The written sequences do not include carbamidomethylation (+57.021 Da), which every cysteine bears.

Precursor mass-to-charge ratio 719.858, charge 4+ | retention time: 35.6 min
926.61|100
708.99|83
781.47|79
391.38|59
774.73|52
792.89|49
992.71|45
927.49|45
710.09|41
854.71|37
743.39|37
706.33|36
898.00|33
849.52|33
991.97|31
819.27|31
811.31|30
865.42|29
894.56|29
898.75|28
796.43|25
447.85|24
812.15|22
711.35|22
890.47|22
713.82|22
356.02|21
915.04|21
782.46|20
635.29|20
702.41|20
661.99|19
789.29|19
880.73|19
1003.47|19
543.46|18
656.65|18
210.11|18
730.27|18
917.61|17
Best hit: SQKPVVAAIMGSCMGGGLELALACHYR
Estimated confidence: confident, 99%
Calculated monoisotopic mass: 2875.3965 Da | Share of listed intensity explained: 56% | Backbone bonds with an ion: 13 of 26 | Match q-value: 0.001 | Protein match: Trifunctional enzyme subunit alpha, mitochondrial (ech-1.2, Q9GYT0) | Protein's organism: Caenorhabditis elegans | Stretches of unproven order: S1-A7, G15-E19, C24-R27
Identified fragments: 635.29 -> y4, 706.33 -> y5, 819.27 -> y6, 890.47 -> y7, 1003.47 -> y8, 708.99 -> y13(2+), 774.73 -> y14(2+), 854.71 -> y15(2+), 898.00 -> y16(2+), 926.61 -> y17(2+), 991.97 -> y18(2+), 661.99 -> y18(3+), 356.02 -> b7(2+), 781.47 -> b8, 391.38 -> b8(2+), 894.56 -> b9, 447.85 -> b9(2+), 917.61 -> y17-18(2+), 782.46 -> b8 13C

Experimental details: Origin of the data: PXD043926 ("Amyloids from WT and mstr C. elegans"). Species of origin: Caenorhabditis elegans. Conditions of this sample: strain: N2; genotype: wild type; material: whole worms; time: young adult; extract: amyloid enrichment (water-recovered, NaCl-precipitated insoluble fraction). The protease here was trypsin. The peptide ions were fragmented by HCD; the mass spectrometer was Orbitrap Fusion Lumos. Fragment m/z values are accurate only to about 0.5.